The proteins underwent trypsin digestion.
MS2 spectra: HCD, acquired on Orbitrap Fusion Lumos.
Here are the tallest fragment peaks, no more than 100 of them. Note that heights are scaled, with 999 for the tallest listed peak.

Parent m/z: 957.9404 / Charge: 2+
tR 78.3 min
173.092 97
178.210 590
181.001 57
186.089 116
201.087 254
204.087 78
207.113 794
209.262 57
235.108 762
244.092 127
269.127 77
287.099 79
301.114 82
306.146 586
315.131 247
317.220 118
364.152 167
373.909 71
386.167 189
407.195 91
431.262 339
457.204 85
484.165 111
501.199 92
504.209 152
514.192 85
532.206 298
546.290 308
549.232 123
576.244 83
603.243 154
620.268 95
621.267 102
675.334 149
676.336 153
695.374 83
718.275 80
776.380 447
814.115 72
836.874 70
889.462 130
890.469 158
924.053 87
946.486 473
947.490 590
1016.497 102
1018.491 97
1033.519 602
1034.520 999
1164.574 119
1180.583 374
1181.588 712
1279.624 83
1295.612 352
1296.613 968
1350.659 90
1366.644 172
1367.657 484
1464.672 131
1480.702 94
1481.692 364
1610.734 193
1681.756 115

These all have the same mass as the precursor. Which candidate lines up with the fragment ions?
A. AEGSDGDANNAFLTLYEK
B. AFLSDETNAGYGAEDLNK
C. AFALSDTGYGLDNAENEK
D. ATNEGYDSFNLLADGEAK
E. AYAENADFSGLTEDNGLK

E, AYAENADFSGLTEDNGLK. b and y ions matched in the spectrum: 1 for A, 0 for B, 0 for C, 3 for D and 16 for E.

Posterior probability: 0.99
Peak labels:
  173.092 int AE-28
  186.089 int NA
  201.087 int AE
  207.113 a2
  235.108 b2
  244.092 int EN
  287.099 int DNG
  301.114 int NAD
  306.146 b3
  315.131 int AEN
  317.220 y3
  364.152 int YAE
  386.167 int AENA
  431.262 y4
  532.206 b5-17
  546.290 y5
  549.232 b5
  603.243 b6-17
  620.268 b6
  675.334 y6
  718.275 b7-17
  776.380 y7
  889.462 y8
  946.486 y9
  1016.497 y10-17
  1033.519 y10
  1180.583 y11
  1295.612 y12
  1366.644 y13
  1480.702 y14